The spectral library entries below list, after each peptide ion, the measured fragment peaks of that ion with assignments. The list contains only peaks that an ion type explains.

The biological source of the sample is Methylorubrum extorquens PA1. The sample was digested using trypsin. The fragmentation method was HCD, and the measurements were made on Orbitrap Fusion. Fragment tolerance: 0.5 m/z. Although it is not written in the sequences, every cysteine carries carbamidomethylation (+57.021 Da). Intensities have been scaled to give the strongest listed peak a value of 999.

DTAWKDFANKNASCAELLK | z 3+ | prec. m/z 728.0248
• 129.25 — 999 <y1-H2O>
• 791.11 — 976 <y14(2+)>
• 158.90 — 962 <immonium W>
• 1005.51 — 864 <y9>
• 891.61 — 574 <y8>
• 682.05 — 562 <b12(2+)>
• 733.70 — 502 <y13(2+) or y6>
• 147.23 — 419 <y1>
• 260.23 — 386 <y2 or a3>
• 820.56 — 380 <y7>
• 199.09 — 350 <b2-H2O>
• 948.34 — 341 <y16(2+)>
• 573.43 — 331 <y5>
• 270.13 — 293 <b3-H2O>
• 935.63 — 272 <b8>
• 874.48 — 249 <y8-NH3>
Estimated confidence: confident

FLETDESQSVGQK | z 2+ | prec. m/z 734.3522
• 233.12 — 999 <a2>
• 261.08 — 468 <b2>
• 332.15 — 379 <y3>
• 1078.59 — 324 <y10>
• 1207.59 — 249 <y11>
• 518.30 — 189 <y5>
• 977.49 — 176 <y9>
• 862.60 — 140 <y8>
• 129.27 — 121 <y1-H2O>
• 1189.68 — 118 <y11-H2O>
• 431.30 — 116 <y4>
• 1079.48 — 111 <y10 iso1>
• 1208.59 — 109 <y11 iso1>
• 390.07 — 81 <b3>
• 978.48 — 66 <y9 iso1>
• 147.20 — 54 <y1>
• 243.18 — 49 <b2-H2O>
• 629.39 — 47 <y6-NH3>
• 646.42 — 46 <y6>
• 588.32 — 41 <b5-H2O>
• 1061.51 — 34 <y10-NH3>
• 863.52 — 33 <y8 iso1>
• 519.40 — 30 <y5 iso1>
• 275.11 — 29 <y2>
• 1320.72 — 29 <y12>
• 1190.77 — 28 <y11-H2O iso1>
• 628.46 — 28 <y6-H2O>
Estimated confidence: confident